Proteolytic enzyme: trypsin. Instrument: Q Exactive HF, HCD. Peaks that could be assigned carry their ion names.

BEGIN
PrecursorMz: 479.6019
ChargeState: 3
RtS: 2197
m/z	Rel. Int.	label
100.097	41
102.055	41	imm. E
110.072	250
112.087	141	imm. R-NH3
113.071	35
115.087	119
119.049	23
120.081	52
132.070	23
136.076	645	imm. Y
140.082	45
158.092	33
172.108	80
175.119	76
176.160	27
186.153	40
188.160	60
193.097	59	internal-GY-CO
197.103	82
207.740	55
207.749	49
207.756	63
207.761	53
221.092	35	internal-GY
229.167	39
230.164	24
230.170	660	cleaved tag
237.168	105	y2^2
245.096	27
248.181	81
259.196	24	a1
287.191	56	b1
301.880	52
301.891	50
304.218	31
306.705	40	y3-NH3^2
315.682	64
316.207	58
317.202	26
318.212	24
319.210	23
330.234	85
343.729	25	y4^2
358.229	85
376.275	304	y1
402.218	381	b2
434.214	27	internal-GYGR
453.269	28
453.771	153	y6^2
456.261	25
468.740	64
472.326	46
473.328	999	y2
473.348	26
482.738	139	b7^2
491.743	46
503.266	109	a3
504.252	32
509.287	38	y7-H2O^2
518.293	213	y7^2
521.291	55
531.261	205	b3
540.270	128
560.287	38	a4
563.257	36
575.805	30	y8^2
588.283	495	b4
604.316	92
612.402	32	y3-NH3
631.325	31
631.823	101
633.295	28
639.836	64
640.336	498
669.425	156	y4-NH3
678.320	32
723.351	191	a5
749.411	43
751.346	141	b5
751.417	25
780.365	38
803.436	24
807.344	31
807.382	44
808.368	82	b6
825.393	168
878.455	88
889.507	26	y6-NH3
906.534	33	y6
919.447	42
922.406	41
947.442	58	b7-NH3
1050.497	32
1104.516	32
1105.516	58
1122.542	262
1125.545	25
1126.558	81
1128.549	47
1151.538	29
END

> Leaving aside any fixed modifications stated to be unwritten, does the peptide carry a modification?
Yes, namely a TMT 6/10/11-plex tag on the N-terminus and a TMT 6/10/11-plex tag on K9.

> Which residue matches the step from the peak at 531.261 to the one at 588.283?
The spacing of 57.022 matches glycine (G), whose residue mass is 57.021.

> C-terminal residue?
Lysine, written K.

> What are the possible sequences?
(tmt)-GDEGYGRPK(tmt), probability 99%

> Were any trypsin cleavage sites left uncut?
Missed cleavages: none.

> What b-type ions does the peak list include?
b1, b2, b3, b4, b5, b6 and b7.

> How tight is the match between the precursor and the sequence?
The error is +0.9 ppm relative to the theoretical m/z of 479.6015.